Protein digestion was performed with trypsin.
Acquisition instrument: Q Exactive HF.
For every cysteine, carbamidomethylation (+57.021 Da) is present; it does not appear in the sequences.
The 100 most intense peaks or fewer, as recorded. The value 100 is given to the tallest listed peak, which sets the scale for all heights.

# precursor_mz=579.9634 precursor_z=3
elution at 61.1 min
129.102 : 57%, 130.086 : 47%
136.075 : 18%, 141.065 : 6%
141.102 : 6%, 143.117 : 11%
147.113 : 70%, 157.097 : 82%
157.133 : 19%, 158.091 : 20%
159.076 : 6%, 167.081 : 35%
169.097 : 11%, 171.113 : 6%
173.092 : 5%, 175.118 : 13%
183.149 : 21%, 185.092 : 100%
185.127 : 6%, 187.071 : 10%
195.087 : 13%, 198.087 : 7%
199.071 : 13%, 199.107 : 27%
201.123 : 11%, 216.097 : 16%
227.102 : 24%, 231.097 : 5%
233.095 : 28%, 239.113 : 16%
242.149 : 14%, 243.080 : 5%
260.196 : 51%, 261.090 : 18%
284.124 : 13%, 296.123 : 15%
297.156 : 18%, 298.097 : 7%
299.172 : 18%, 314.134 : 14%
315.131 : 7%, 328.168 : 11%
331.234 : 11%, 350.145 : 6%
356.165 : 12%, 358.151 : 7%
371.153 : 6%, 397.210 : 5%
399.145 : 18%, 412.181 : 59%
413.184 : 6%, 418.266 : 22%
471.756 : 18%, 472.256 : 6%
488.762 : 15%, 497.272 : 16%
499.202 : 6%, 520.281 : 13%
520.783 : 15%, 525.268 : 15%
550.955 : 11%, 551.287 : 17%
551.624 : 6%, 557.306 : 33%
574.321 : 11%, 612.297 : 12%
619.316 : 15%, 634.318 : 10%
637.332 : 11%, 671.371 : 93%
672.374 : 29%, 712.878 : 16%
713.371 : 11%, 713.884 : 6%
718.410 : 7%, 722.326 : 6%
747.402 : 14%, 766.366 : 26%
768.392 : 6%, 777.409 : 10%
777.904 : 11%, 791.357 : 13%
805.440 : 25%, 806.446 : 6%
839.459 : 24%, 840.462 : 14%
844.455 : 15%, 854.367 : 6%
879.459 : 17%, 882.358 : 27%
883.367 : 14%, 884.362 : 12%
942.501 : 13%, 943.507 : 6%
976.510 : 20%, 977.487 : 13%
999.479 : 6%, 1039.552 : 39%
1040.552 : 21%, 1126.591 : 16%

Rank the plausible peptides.
SPEGLQSPHSNSVSALK
Confidence: almost certain, 99%

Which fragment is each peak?
129.102 is y1-18, 130.086 is y1-17, 147.113 is y1, 157.097 is a2, 167.081 is b2-18, 185.092 is b2, 201.123 is y4-17^2+, 260.196 is y2, 284.124 is int PEG, 296.123 is b3-18, 299.172 is int GLQ, 314.134 is b3, 331.234 is y3, 371.153 is b4, 397.210 is int PEGL, 418.266 is y4, 471.756 is y9^2+, 472.256 is y9^2+ M+1, 520.281 is y10^2+, 520.783 is y10^2+ M+1, 525.268 is int PEGLQ, 550.955 is y16^3+, 551.287 is y16^3+ M+1, 551.624 is y16^3+ M+2, 612.297 is b6, 619.316 is y12-17^2+, 712.878 is y14^2+, 718.410 is y7, 768.392 is y15-18^2+, 805.440 is y8, 806.446 is y8 M+1, 942.501 is y9, 943.507 is y9 M+1, 1039.552 is y10, 1040.552 is y10 M+1, 1126.591 is y11